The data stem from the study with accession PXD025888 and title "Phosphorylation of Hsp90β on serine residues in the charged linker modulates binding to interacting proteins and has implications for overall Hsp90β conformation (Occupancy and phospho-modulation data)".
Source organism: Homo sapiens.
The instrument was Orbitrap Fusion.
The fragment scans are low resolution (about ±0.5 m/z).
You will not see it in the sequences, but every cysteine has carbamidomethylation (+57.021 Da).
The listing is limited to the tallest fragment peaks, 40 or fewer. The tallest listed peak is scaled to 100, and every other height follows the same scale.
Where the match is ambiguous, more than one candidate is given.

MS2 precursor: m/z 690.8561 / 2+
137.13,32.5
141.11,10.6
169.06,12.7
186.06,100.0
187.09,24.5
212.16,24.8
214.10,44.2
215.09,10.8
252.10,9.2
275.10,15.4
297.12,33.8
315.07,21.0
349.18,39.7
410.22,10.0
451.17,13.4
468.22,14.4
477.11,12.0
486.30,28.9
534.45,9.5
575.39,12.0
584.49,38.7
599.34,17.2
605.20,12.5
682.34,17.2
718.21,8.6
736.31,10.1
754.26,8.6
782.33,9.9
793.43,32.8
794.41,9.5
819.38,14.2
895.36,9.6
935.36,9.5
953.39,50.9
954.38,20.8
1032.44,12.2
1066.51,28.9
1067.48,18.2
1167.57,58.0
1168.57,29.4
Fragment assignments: 137.13 -> y1-H2O+, 186.06 -> a2+, 212.16 -> y2+, 214.10 -> b2+, 297.12 -> b3-H2O+, 315.07 -> b3+, 349.18 -> y3+, 410.22 -> b4-H2O+, 468.22 -> y4-H2O+, 486.30 -> y4+, 575.39 -> y10-H2O++, 584.49 -> y10++, 599.34 -> y5+, 736.31 -> y6+, 782.33 -> b7+, 793.43 -> y7+, 794.41 -> y7+ iso1, 895.36 -> b8+, 953.39 -> y8+, 954.38 -> y8+ iso1, 1032.44 -> b9+, 1066.51 -> y9+, 1067.48 -> y9+ iso1, 1167.57 -> y10+, 1168.57 -> y10+ iso1
Rank 1: NVTLCGHLHHGK(+8.01)
Confidence in the match: 0.99
Not ruled out: none in contention
Modified residues: a heavy SILAC label on K12
Calculated monoisotopic mass: 1379.6972 Da
Backbone bonds with an ion: 9 of 11
From protein: 116 kDa U5 small nuclear ribonucleoprotein component (EFTUD2, Q15029)
Location: 131-142
Protein's organism: Homo sapiens
Order taken from the database: N1-V2, G11-K12